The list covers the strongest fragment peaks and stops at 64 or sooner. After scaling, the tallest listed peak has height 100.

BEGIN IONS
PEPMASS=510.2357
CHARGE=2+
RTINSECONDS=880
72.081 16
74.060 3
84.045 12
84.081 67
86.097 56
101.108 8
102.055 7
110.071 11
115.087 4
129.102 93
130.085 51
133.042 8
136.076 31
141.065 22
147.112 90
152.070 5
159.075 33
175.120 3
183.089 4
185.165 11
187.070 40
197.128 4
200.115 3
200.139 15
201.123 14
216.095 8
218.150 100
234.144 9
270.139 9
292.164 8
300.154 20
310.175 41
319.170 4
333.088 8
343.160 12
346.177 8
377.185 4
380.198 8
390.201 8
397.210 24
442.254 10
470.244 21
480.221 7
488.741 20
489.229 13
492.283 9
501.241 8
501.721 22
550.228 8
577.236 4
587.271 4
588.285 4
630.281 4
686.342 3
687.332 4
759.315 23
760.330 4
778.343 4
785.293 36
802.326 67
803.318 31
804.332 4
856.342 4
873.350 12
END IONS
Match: [Carbamyl]-RGNVC[Carbamidomethyl]GDAK, medium
Identified fragments:
| m/z | ion |
|---|---|
| 218.150 | y2 |
| 129.102 | y1-H2O |
| 147.112 | y1 |
| 84.081 | imm K-NH3 |
| 802.326 | b7 |
| 130.085 | y1-NH3 |
| 785.293 | b7-NH3 |
| 501.721 | precursor-NH3(2+) |
| 470.244 | b4 |
| 72.081 | imm V |
| 200.139 | y2-H2O |
| 201.123 | y2-NH3 |
| 873.350 | b8 |
| 442.254 | a4 |
| 333.088 | C[Carbamidomethyl]GD internal |
| 501.241 | precursor-H2O(2+) |
| 133.042 | imm C(cam) |
| 390.201 | y4 |
| 101.108 | imm K |
| 550.228 | y5 |
| 630.281 | b5 |
| 856.342 | b8-NH3 |
| 200.115 | b1 |

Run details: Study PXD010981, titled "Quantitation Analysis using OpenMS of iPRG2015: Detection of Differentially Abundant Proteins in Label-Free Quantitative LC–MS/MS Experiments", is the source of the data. The sample was obtained from Saccharomyces cerevisiae. Sample conditions: strain: S288c (ATCC 204508); material: tryptic digest of whole cells with spiked-in protein digests; spike-in mixture: sample 1. Proteolysis: trypsin. Instrument: Q Exactive (fragmentation by HCD).